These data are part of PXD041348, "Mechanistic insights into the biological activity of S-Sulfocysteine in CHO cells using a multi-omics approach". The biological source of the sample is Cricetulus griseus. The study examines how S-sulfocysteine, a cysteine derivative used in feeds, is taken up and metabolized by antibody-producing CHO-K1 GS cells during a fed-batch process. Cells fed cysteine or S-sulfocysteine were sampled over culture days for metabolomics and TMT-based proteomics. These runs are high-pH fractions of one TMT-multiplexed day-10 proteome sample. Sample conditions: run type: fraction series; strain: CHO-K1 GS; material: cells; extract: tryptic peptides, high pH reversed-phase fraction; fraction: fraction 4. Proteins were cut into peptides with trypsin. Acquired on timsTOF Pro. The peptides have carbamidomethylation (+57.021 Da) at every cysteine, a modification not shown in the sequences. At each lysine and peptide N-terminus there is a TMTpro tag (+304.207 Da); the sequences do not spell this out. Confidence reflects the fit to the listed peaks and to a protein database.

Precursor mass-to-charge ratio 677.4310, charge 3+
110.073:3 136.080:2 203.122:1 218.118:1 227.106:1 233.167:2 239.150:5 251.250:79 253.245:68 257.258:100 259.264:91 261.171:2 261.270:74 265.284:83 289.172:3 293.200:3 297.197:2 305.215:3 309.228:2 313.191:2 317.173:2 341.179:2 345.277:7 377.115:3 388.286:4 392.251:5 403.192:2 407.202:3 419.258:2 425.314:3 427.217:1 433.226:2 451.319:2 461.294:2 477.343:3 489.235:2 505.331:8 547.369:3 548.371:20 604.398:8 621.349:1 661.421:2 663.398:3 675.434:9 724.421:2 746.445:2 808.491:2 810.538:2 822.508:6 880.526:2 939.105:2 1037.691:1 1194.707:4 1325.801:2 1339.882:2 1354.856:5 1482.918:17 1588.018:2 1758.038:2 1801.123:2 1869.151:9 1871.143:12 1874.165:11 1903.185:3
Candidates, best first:
  SLVAFLKDPK (confidence 90%)
Theoretical neutral mass: 2029.2757 Da
Error: -2.2 ppm
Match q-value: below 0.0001
Fragment annotation: 451.319 [y1], 548.371 [y2], 663.398 [y3], 392.251 [b1], 505.331 [b2], 604.398 [b3], 675.434 [b4], 822.508 [b5], 1482.918 [b8], 305.215 [intact tag]